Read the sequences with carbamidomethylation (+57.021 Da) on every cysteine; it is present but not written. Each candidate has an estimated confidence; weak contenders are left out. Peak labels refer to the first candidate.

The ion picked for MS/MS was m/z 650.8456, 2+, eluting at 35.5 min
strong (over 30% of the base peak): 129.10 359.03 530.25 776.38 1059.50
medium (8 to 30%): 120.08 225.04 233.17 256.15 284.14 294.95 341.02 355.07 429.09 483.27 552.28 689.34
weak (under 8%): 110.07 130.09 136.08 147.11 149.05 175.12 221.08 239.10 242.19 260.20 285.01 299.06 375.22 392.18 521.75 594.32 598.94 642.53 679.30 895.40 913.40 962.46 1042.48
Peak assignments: 147.11 is y1 +K; 552.28 is y5; 689.34 is y6 +H; 776.38 is y7 +S; 1059.50 is y9 +PW; 530.25 is y9^2; 242.19 is b2 +LK; 129.10 is y1-18; 130.09 is y1-17; 1042.48 is y9-17; 521.75 is y9-17^2; 679.30 is PWSHGN internal; 110.07 is H immonium; 120.08 is F immonium
Match: LKPWSHGNFSK
Estimated probability: 0.99
Molecular formula: C61H89N17O15
Calculated monoisotopic mass: 1299.6724 Da
Mass error: +3.3 ppm
Matched intensity: 52%
Protein: T-cell surface glycoprotein CD1e, membrane-associated (CD1E, P15812)
Position in protein: 77-87
Species: Homo sapiens
Residues the ladder does not order: L1-K2, P3-W4, G7-S10

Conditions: Organism of origin: Homo sapiens. MS/MS fragmentation: HCD.